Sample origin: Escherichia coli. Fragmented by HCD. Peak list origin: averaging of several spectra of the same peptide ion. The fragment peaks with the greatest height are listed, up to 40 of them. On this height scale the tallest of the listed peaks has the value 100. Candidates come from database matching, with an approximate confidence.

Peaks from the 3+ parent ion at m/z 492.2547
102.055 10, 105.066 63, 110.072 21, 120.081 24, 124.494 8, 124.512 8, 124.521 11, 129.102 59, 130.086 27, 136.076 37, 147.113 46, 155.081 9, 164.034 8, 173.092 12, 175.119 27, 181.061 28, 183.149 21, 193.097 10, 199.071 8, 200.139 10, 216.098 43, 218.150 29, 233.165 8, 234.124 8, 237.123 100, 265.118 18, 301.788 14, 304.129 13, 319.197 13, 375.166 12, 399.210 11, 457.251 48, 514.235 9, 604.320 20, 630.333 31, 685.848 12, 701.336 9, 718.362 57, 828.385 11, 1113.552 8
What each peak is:
147.113	y1 +K
218.150	y2 +A
319.197	y3 +T
630.333	y11^2
216.098	b2 +SQ
129.102	y1-18
130.086	y1-17
200.139	y2-18
685.848	y12-17^2
199.071	b2-17
102.055	E immonium
Match: SQAEQVRDELTAK, probable, 90%
Elemental formula: C60H103N19O24
Calculated monoisotopic mass: 1473.7423 Da
Matched intensity: 31%
Backbone bonds with an ion: 4 of 12
Order not shown by the fragments: S1-Q2, A3-L10